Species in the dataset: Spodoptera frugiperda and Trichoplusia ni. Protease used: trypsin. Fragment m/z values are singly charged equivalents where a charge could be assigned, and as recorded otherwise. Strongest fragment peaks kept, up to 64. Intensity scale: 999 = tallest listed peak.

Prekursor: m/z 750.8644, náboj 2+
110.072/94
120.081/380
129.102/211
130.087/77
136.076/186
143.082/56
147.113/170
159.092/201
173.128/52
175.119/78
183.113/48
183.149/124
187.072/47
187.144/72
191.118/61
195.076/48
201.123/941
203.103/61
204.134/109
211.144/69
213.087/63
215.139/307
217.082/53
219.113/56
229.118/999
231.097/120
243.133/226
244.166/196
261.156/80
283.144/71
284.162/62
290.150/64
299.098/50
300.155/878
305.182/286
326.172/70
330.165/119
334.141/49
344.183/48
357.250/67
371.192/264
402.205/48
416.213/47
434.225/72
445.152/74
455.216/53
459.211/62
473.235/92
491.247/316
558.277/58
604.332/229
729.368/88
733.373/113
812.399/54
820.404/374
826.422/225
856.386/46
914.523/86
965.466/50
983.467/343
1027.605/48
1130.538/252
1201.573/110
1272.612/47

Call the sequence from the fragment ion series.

For the precursor at m/z 750.8644 in charge state 2+, the neutral mass is 1499.714 Da.

Stepping through the y ions from the C-terminus, beginning from water plus a proton (19.018):
y1 147.113: +128.095 = K
y2 204.134: +57.021 = G
y3 305.182: +101.048 = T
y4 434.225: +129.043 = E
y5 491.247: +57.022 = G
y6 604.332: +113.085 = L/I
y7 733.373: +129.041 = E
y8 820.404: +87.031 = S
y9 983.467: +163.063 = Y
y10 1130.538: +147.071 = F
y11 1201.573: +71.035 = A
y12 1272.612: +71.039 = A
What is left from the last y ion to MH+: 228.11 = tentatively D + L/I, or E + V, or M + P, order unknown

b series, N-terminal end first, starting from the mass of a proton (1.007):
b2 229.118: +228.111 = tentatively D + L/I, or E + V, or M + P, order unknown
b3 300.155: +71.037 = A
b4 371.192: +71.037 = A

The steps fix {228.111}AAFYSELGETGK, where a mass stands for residues that they leave open. Mass does not tell L from I, so L stands for either.

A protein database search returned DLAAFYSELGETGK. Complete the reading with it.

DL accounts for the 228.111 gap (calc. 228.111).
Peptide mass: 1499.714 Da (calculated).

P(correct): 99%
Peak assignments: 229.12: b2; 201.12: a2; 300.16: b3; 120.08: immonium F; 820.40: y8; 983.47: y9; 491.25: y5; 215.14: internal-EL-CO; 305.18: y3; 371.19: b4; 1130.54: y10; 604.33: y6; 243.13: internal-EL; 129.10: y1-H2O; 136.08: immonium Y; 147.11: y1; 231.10: internal-ET; 330.17: internal-SEL; 733.37: y7; 1201.57: y11; 204.13: y2; 473.24: y5-H2O; 130.09: y1-NH3; 434.23: y4; 290.15: internal-AAF; 213.09: internal-ET-H2O; 203.10: internal-ET-CO; 191.12: internal-AF-CO; 143.08: internal-AA; 219.11: internal-AF; 217.08: internal-SE; 965.47: y9-H2O; 1272.61: y12; 187.07: internal-GE; 416.21: y4-H2O